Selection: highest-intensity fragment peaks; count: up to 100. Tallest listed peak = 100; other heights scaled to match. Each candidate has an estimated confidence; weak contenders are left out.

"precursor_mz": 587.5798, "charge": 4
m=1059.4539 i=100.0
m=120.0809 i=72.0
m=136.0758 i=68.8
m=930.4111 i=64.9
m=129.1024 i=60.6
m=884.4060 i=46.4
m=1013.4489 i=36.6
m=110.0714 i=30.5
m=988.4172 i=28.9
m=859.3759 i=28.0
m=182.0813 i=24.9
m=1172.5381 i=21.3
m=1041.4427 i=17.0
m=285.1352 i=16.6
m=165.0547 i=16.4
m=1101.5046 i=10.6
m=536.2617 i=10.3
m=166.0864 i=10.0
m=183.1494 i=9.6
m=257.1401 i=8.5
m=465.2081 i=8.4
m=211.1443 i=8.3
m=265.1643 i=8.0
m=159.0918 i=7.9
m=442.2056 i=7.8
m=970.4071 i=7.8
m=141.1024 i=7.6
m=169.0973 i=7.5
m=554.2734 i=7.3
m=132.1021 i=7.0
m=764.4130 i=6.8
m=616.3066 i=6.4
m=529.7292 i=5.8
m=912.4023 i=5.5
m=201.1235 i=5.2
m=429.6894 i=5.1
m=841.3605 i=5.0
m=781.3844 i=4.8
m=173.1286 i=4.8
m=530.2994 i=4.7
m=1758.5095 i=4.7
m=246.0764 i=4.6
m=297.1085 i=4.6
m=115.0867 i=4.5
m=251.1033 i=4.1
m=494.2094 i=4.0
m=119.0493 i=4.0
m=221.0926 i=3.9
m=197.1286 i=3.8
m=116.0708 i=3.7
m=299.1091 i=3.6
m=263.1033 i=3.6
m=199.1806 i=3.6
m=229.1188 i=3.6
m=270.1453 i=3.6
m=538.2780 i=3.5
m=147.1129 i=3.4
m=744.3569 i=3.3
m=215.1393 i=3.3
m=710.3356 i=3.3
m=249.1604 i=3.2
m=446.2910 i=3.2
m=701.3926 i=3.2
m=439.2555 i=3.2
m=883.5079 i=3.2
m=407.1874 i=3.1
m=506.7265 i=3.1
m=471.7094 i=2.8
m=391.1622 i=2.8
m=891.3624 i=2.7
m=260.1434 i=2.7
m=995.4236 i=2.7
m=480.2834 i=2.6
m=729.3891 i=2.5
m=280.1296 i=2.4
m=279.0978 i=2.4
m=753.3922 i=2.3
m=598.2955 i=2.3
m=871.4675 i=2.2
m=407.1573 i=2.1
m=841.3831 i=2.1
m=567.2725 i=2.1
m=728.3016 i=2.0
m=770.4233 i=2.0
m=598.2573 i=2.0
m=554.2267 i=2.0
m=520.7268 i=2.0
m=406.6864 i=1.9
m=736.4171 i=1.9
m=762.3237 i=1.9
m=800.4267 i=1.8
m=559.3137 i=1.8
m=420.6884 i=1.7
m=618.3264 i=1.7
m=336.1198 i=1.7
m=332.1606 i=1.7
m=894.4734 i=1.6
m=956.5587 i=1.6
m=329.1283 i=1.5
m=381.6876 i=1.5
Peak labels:
- 129.1024: y1-H2O
- 136.0758: immonium Y
- 147.1129: y1
- 598.2955: b6-H2O
- 616.3066: b6
- 701.3926: a7
- 710.3356: y6
- 729.3891: b7
- 800.4267: b8
- 871.4675: b9
Best hit: ERSGVSLAALKKALAAAGYDVEK (confidence 90%)
Modified residues: none
Chemical formula: C103H175N29O33
Theoretical neutral mass: 2346.2907 Da
Cleavages seen: 6 of 22
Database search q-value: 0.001

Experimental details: Source species: Homo sapiens. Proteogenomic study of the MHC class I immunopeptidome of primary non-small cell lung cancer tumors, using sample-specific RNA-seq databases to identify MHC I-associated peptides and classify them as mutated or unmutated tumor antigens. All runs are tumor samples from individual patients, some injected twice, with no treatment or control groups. Conditions of this sample: material: lung tumor tissue; clinical group: non-small cell lung carcinoma; extract: MHC class I immunoprecipitation (W6/32), eluted peptides. The peptides under study were measured in the absence of a protease digestion step. Tandem mass spectra were obtained on orbitrap.